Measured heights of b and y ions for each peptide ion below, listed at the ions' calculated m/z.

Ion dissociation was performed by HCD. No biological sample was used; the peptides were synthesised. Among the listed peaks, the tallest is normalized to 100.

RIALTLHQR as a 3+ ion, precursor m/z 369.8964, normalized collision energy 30
    (440.24 100) y3+
    (220.62 56) y3++
    (454.31 51) b4+
    (341.23 50) b3+
    (303.18 46) y2+
    (555.36 43) b5+
    (175.12 37) y1+
    (553.32 36) y4+
    (668.45 20) b6+
    (654.37 14) y5+
    (277.16 8) y4++
    (270.19 7) b2+
    (327.69 3) y5++
    (476.29 2) y8++

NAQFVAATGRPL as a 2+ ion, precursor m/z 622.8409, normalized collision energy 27
    (685.40 100) y7+
    (314.15 65) b3+
    (784.47 58) y8+
    (931.54 56) y9+
    (614.36 46) y6+
    (461.21 36) b4+
    (543.32 29) y5+
    (229.15 24) y2+
    (442.28 23) y4+
    (186.09 15) b2+
    (560.28 13) b5+
    (1016.53 12) b10+
    (1059.59 10) y10+
    (530.30 6) y10++
    (631.32 5) b6+
    (385.26 3) y3+
    (508.77 2) b10++
    (702.36 2) b7+
    (803.40 2) b8+

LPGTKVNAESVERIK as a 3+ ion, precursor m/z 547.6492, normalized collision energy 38
    (731.44 100) y6+
    (1045.56 49) y9+
    (545.34 47) y4+
    (715.90 40) y13++
    (860.48 34) y7+
    (764.43 32) y14++
    (644.41 30) y5+
    (1144.63 29) y10+
    (931.52 22) y8+
    (416.30 21) y3+
    (366.22 19) y6++
    (147.11 16) y1+
    (636.87 16) y11++
    (687.39 12) y12++
    (211.14 10) b2+
    (322.71 8) y5++
    (572.82 6) y10++
    (260.20 5) y2+
    (691.38 5) b13++
    (523.29 4) y9++
    (430.75 3) y7++
    (1272.73 3) y11+
    (208.65 2) y3++
    (781.46 2) b8+
    (268.17 1) b3+
    (596.38 1) b6+
    (710.42 1) b7+

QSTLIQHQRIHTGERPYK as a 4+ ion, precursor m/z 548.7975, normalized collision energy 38
    (761.41 100) y12++
    (692.88 60) y11++
    (825.43 56) y13++
    (850.44 41) y7+
    (507.94 38) y12+++
    (881.98 36) y14++
    (147.11 35) y1+
    (588.32 32) y14+++
    (628.85 28) y10++
    (749.39 27) y6+
    (407.23 18) y3+
    (626.01 18) y15+++
    (425.72 11) y7++
    (494.25 8) y8++
    (563.33 7) y4+
    (688.71 7) y17+++

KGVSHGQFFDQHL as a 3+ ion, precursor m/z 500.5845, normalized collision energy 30
    (686.33 100) y12++
    (552.27 67) b10++
    (269.16 55) y2+
    (347.69 49) b7++
    (659.31 45) y5+
    (806.38 40) y6+
    (616.30 38) b11++
    (397.22 30) y3+
    (512.25 30) y4+
    (608.28 29) y10++
    (421.22 27) b8++
    (509.28 26) b5+
    (283.66 21) b6++
    (255.15 20) b5++
    (564.76 16) y9++
    (694.36 15) b7+
    (991.46 15) y8+
    (494.75 13) b9++
    (132.10 9) y1+
    (403.70 9) y6++
    (657.81 8) y11++
    (330.16 6) y5++
    (684.83 5) b12++
    (841.43 5) b8+
    (186.12 3) b2+
    (285.19 3) b3+
    (372.22 3) b4+
    (934.44 3) y7+
    (496.24 2) y8++
    (1231.59 2) b11+
    (1215.55 1) y10+

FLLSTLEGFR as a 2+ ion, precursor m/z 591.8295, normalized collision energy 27
    (922.50 100) y8+
    (809.42 75) y7+
    (261.16 73) b2+
    (722.38 23) y6+
    (621.34 14) y5+
    (508.25 13) y4+
    (374.24 9) b3+
    (379.21 9) y3+
    (1035.58 6) y9+
    (461.75 5) y8++
    (175.12 1) y1+
    (461.28 1) b4+

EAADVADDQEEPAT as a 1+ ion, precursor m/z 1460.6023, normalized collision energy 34
    (387.15 100) b4+
    (288.16 54) y3+
    (486.22 52) b5+
    (201.09 21) b2+
    (557.26 19) b6+
    (272.12 18) b3+
    (191.10 15) y2+
    (672.28 13) b7+
    (787.31 13) b8+
    (915.37 7) b9+
    (1044.41 7) b10+
    (417.20 6) y4+
    (120.07 3) y1+

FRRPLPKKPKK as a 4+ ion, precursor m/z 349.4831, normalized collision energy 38
    (372.26 100) y3+
    (275.21 96) y2+
    (448.28 73) b7++
    (147.11 70) y1+
    (335.71 51) b5++
    (230.64 37) b3++
    (512.33 37) b8++
    (186.63 34) y3++
    (767.47 32) b6+
    (304.18 23) b2+
    (279.17 20) b4++
    (557.33 17) b4+
    (384.24 15) b6++
    (460.28 15) b3+
    (500.36 15) y4+
    (670.41 7) b5+
    (341.89 6) b8+++